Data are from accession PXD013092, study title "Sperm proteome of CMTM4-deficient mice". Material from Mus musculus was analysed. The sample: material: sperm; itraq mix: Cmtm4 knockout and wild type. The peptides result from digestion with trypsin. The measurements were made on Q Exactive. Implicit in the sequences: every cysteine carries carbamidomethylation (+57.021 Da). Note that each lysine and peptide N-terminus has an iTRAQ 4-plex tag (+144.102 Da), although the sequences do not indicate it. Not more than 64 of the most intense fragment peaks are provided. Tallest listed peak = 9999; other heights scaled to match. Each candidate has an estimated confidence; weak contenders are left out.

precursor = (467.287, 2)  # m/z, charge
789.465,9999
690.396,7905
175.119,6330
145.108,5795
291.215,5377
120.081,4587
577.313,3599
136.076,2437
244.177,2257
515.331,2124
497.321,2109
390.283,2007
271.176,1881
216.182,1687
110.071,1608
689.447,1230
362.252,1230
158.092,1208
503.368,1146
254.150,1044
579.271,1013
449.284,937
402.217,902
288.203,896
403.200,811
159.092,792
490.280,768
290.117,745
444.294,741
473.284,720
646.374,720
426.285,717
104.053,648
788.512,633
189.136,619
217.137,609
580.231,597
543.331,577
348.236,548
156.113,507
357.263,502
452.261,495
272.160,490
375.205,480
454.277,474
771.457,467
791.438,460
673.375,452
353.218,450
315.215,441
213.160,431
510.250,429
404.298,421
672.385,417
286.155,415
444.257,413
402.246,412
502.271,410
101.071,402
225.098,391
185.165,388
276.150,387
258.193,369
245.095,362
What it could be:
1. VLSAMIR	99%
PTMs: only the fixed ones
Calculated mass: 932.5599 Da
Matched intensity: 49%
Cleavages seen: 6 of 6
Protein's organism: Mus musculus
Neutral mass: 932.559 Da
Order not shown by the fragments: none
Peak assignments:
789.465,9999 = ?
690.396,7905 = y6
175.119,6330 = y1
145.108,5795 = cleaved tag
291.215,5377 = ?
120.081,4587 = ?
577.313,3599 = y5
136.076,2437 = ?
244.177,2257 = b1
515.331,2124 = b4
497.321,2109 = b4-H2O
390.283,2007 = ?
271.176,1881 = y2-NH3
216.182,1687 = a1
110.071,1608 = ?
689.447,1230 = ?
362.252,1230 = ?
158.092,1208 = y1-NH3
503.368,1146 = ?
254.150,1044 = int(LSA-H2O)
579.271,1013 = ?
449.284,937 = ?
402.217,902 = y3-NH3
288.203,896 = y2
403.200,811 = int(LSAM)
159.092,792 = ?
490.280,768 = y4
290.117,745 = int(SAM)
444.294,741 = b3
473.284,720 = ?
646.374,720 = b5
426.285,717 = b3-H2O
104.053,648 = imm M
788.512,633 = ?
189.136,619 = ?
217.137,609 = ?
580.231,597 = ?
543.331,577 = ?
348.236,548 = ?
156.113,507 = ?
357.263,502 = b2
452.261,495 = ?
272.160,490 = int(LSA)
375.205,480 = ?
454.277,474 = ?
771.457,467 = ?
791.438,460 = ?
673.375,452 = y6-NH3
353.218,450 = ?
315.215,441 = ?
213.160,431 = ?
510.250,429 = ?
404.298,421 = ?
672.385,417 = y6-H2O
286.155,415 = ?
444.257,413 = ?
402.246,412 = ?
502.271,410 = ?
101.071,402 = ?
225.098,391 = ?
185.165,388 = ?
276.150,387 = ?
258.193,369 = ?
245.095,362 = ?